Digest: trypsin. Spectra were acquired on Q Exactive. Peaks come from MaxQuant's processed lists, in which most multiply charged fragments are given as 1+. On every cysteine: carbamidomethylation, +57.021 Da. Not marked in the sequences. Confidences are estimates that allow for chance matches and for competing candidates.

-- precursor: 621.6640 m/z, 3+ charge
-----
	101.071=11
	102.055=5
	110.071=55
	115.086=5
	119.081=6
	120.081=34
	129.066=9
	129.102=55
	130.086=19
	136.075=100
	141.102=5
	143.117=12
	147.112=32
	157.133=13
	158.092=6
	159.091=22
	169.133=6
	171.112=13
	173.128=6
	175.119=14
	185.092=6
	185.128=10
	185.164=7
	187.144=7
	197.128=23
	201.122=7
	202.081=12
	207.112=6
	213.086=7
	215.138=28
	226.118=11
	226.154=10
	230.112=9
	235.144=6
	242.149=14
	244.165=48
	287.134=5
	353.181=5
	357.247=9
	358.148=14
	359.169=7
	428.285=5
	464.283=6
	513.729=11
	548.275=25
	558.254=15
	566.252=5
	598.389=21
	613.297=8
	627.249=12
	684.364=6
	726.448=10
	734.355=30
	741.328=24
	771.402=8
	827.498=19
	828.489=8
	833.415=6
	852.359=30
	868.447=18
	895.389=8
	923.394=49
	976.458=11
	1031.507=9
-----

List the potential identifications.
YGHPDGPQAITQGIALPK (confidence 0.99)

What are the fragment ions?
147.11 is y1 +K, 244.17 is y2 +P, 357.25 is y3 +L, 428.29 is y4 +A, 598.39 is y6 +GI, 726.45 is y7 +Q, 827.50 is y8 +T, 358.15 is b3 +YGH, 627.25 is b6 +PDG, 852.36 is b8 +PQ, 923.39 is b9 +A, 129.10 is y1-H2O, 130.09 is y1-NH3, 226.15 is y2-H2O, 143.12 is GI-CO internal, 157.13 is AI-CO internal, 171.11 is GI internal, 185.09 is PD-CO internal, 185.13 is AI internal, 187.14 is IT-CO internal, 197.13 is IT-H2O internal, 213.09 is PD internal, 215.14 is IT internal, 226.12 is PQ internal, 230.11 is TQ internal, 242.15 is GIA internal, 287.13 is TQG internal, 566.25 is PDGPQA internal, 101.07 is immonium Q, 110.07 is immonium H, 136.08 is immonium Y

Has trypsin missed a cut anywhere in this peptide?
Missed cleavages: none.

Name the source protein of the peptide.
Protein-transporting protein (DASC09_023380, A0AAV5QJJ2, Saccharomycopsis crataegensis), residues 179 to 196.

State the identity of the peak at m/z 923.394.
m/z 923.394 is labelled b9, which refers to the first 9 residues (YGHPDGPQA), charge 1+.

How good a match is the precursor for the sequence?
Error +0.8 ppm vs. calculated m/z 621.6635.